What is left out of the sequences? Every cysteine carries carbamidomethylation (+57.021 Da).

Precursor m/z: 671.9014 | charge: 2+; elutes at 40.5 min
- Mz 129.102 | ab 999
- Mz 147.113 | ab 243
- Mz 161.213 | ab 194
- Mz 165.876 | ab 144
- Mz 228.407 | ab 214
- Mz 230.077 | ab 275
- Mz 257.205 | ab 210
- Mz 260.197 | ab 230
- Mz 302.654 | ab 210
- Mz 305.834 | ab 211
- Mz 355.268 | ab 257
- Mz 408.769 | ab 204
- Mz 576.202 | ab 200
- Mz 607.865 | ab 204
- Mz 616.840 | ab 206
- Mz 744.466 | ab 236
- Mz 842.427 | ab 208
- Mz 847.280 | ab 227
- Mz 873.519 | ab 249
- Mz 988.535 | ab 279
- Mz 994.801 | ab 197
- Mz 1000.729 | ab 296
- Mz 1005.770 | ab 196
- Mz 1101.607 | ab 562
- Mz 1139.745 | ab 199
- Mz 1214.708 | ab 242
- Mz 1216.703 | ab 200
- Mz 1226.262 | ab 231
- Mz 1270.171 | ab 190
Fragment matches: 147.113 is y1; 260.197 is y2; 744.466 is y6; 873.519 is y7; 988.535 is y8; 1101.607 is y9; 1214.708 is y10; 355.268 is b3; 129.102 is y1-H2O
Matches:
#1 KLIDEKVQELK - 0.99
Modifications: none | Explained intensity: 44% | From protein: Sterol 26-hydroxylase, mitochondrial (Cyp27a1, Q9DBG1) | Protein's organism: Mus musculus | Residues whose order the peaks leave open: K6-E9

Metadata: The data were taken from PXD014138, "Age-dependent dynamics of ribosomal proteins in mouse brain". The sample derives from Mus musculus. Recorded for this sample: strain: CD-1 IGS. Protease: trypsin. The instrument used was Orbitrap Fusion.